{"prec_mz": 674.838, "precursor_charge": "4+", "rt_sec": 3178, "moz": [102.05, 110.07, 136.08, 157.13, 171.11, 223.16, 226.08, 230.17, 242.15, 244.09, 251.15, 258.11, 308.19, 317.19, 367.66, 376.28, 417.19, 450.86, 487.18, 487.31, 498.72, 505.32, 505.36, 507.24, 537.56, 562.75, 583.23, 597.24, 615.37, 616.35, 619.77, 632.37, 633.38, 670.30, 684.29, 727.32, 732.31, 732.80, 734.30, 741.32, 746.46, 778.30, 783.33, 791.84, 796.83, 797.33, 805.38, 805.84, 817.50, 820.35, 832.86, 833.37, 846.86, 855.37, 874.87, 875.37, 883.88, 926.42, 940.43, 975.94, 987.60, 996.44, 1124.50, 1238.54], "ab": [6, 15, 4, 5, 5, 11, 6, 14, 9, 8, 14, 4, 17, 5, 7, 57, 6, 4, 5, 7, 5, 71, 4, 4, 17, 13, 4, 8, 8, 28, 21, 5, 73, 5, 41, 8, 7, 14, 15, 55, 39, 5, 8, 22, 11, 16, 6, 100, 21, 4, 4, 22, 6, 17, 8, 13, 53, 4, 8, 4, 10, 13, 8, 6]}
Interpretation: HIDC[Carbamidomethyl]AHVYQNENEVGLAIQEK[TMT6plex] 99%
PTMs: carbamidomethylation on C4 and a TMT 6/10/11-plex tag on K21; Chemical formula: C113[13C]4H183N32[15N]O38S; Calculated mass: 2695.3227 Da; Share of listed intensity explained: 92%; Backbone bonds with an ion: 17 of 20; Source protein: NADP-dependent oxidoreductase domain-containing protein (AKR1B1, A0ABI7WVV1); Taxon: Felis catus; Residues whose order the peaks leave open: H1-I2, D3-A5
Marked peaks: 805.84 is b13(2+) | 633.38 is y3 | 505.32 is y2 | 376.28 is y1 | 741.32 is b12(2+) | 883.88 is b15(2+) | 684.29 is b11(2+) | 746.46 is y4 | 616.35 is y3-NH3 | 833.37 is b7 | 619.77 is b10(2+) | 817.50 is y5 | 537.56 is b13(3+) | 308.19 is y3-H2O(2+) | 855.37 is b14(2+) | 797.33 is b13-NH3(2+) | 734.30 is b6 | 110.07 is immonium H | 732.80 is b12-NH3(2+) | 230.17 is whole tag | 251.15 is b2 | 875.37 is b15-NH3(2+) | 996.44 is b8 | 562.75 is b9(2+) | 223.16 is a2 | 796.83 is b13-H2O(2+) | 987.60 is y7 | 242.15 is internal IQ | 615.37 is y3-H2O | 1124.50 is b9 | 874.87 is b15-H2O(2+) | 244.09 is internal NE | 597.24 is b5 | 940.43 is b16(2+) | 732.31 is b12-H2O(2+) | 367.66 is b6(2+) | 487.31 is y2-H2O | 846.86 is b14-NH3(2+) | 417.19 is b7(2+) | 805.38 is a7 | 102.05 is immonium E | 226.08 is internal NE-H2O | 1238.54 is b10 | 317.19 is y3(2+) | 487.18 is internal NENE | 498.72 is b8(2+) | 171.11 is internal GL | 258.11 is internal QE | 975.94 is b17(2+) | 136.08 is immonium Y

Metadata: The sample was sourced from Felis catus. Experimental condition: material: kidney medulla. The protease here was trypsin. Data were collected on Orbitrap Fusion Lumos.